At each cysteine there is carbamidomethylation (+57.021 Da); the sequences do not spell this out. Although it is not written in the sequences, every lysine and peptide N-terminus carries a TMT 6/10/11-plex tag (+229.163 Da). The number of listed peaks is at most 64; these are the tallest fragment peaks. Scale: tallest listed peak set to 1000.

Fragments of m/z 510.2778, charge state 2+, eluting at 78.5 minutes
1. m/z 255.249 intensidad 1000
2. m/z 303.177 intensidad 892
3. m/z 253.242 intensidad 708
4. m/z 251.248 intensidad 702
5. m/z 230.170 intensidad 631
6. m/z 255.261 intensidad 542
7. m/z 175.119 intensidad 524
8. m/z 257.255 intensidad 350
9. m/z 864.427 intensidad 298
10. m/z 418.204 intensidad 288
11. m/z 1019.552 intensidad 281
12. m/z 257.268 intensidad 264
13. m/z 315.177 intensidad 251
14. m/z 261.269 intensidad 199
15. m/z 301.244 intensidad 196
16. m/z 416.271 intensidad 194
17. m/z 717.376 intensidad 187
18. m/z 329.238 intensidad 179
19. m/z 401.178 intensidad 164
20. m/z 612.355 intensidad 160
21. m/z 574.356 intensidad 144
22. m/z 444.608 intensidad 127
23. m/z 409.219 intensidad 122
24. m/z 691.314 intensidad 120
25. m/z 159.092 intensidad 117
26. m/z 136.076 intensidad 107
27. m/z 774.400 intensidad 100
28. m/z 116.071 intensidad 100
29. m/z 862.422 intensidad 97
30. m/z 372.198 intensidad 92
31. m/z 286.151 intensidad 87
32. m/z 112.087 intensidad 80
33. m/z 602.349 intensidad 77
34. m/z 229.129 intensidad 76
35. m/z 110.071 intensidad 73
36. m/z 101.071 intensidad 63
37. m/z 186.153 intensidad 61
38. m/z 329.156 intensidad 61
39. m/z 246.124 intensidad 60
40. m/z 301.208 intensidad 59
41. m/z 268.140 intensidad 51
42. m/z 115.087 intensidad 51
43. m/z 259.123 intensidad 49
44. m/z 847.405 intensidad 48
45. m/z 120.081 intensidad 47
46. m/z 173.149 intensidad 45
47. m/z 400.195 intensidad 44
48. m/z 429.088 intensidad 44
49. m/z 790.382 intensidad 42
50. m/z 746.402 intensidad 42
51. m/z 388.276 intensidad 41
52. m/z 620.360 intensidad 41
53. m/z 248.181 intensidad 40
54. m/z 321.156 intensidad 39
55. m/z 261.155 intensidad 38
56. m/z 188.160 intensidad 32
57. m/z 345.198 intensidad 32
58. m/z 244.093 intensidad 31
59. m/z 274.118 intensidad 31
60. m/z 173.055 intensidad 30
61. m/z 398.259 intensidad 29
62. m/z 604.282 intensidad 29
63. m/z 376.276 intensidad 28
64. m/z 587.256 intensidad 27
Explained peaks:
  175.119 y1 +R
  303.177 y3 +GA
  418.204 y4 +N(+0.98)
  604.282 y5 +W
  691.314 y6 +S
  329.238 b1 +V
  416.271 b2 +S
  602.349 b3 +W
  717.376 b4 +N(+0.98)
  774.400 b5 +G
  229.129 y2-NH3
  286.151 y3-NH3
  400.195 y4-H2O
  401.178 y4-NH3
  587.256 y5-NH3
  398.259 b2-H2O
  301.244 a1
  388.276 a2
  574.356 a3
  746.402 a5
  1019.552 precursor
  244.093 int(N(+0.98)GA)
  112.087 R-NH3 immonium
  159.092 W immonium
  230.170 whole tag
Leading candidate: VSWN(+0.98)GAR [firm]
Calculated monoisotopic mass: 1018.5399 Da | Matched intensity: 43% | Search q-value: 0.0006 | Neutral mass: 1018.541 Da | Order not fixed by the main ion series: none

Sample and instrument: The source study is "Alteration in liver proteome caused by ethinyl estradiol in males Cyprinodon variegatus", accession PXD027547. Species of origin: Cyprinodon variegatus. Recorded for this sample: run type: fraction series; material: liver; sex: male; TMT mix: 5 ethinyl estradiol 100 ng/L pools and 5 solvent control (DMSO) pools; time: 7 days exposure. Digested with trypsin. The experiment used LTQ Orbitrap Elite as its mass spectrometer.